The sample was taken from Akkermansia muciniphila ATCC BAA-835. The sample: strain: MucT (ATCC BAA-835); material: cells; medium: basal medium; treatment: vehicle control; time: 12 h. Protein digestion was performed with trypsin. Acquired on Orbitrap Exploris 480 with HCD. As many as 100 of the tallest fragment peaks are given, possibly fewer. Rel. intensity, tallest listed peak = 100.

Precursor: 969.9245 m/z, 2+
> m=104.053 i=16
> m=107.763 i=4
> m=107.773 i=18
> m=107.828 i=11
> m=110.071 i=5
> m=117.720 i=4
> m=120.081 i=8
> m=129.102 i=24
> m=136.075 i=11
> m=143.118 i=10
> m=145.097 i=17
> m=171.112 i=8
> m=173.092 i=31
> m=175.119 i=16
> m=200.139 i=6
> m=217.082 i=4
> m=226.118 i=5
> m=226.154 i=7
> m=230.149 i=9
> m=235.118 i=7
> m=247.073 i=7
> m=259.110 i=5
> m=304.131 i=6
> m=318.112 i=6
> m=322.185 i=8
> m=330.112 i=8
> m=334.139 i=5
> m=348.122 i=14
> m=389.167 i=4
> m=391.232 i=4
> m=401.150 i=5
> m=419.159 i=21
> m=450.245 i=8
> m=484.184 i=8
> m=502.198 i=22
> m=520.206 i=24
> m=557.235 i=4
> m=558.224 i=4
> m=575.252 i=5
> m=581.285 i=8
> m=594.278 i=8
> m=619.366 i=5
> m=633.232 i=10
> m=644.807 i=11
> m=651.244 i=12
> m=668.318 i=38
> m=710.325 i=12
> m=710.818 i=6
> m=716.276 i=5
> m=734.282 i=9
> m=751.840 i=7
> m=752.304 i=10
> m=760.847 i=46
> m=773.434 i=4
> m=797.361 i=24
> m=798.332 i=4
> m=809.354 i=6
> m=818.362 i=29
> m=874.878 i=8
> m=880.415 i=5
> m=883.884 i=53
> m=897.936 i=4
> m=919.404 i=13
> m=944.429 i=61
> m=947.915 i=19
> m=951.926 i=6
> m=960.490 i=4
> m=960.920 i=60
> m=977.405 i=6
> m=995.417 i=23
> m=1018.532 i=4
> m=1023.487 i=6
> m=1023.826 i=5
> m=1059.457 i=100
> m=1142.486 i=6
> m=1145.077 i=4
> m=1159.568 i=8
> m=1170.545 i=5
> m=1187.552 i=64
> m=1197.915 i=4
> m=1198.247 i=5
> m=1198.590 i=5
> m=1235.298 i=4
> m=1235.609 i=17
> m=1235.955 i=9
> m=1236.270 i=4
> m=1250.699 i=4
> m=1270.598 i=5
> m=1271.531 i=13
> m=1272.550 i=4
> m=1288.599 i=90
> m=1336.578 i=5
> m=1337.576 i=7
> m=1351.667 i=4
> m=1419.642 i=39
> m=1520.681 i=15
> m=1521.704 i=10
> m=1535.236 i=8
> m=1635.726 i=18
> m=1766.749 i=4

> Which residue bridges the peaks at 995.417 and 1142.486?
Delta = 147.069; match: phenylalanine (F) (residue mass 147.068).

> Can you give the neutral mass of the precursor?
A neutral mass of 1937.834 Da follows from (m/z − 1.00728) × 2.

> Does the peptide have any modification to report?
No, none to report.

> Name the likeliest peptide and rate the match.
TAMDTMTKDFESMQFR (prob. 0.99)

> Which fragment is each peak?
104.05	immonium M
120.08	immonium F
145.10	a2
173.09	b2
175.12	y1
217.08	internal DT
230.15	internal TK
247.07	internal MD
304.13	b3
318.11	internal AMD
322.19	y2
330.11	internal MDT-18
348.12	internal MDT
401.15	b4-18
419.16	b4
450.25	y3
502.20	b5-18
520.21	b5
581.29	y4
594.28	y9^2
633.23	b6-18
644.81	y10^2
651.24	b6
668.32	y5
710.33	y11^2
734.28	b7-18
751.84	y12-18^2
752.30	b7
760.85	y12^2
797.36	y6
809.35	y13-18^2
818.36	y13^2
874.88	y14-18^2
883.88	y14^2
919.40	y15^2
944.43	y7
960.92	precursor-18^2
977.41	b9-18
995.42	b9
1059.46	y8
1142.49	b10
1187.55	y9
1270.60	y10-18
1271.53	b11
1288.60	y10
1419.64	y11
1520.68	y12
1635.73	y13
1766.75	y14

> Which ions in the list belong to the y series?
y1, y2, y3, y4, y5, y6, y7, y8, y9, y10, y11, y12, y13, y14 and y15.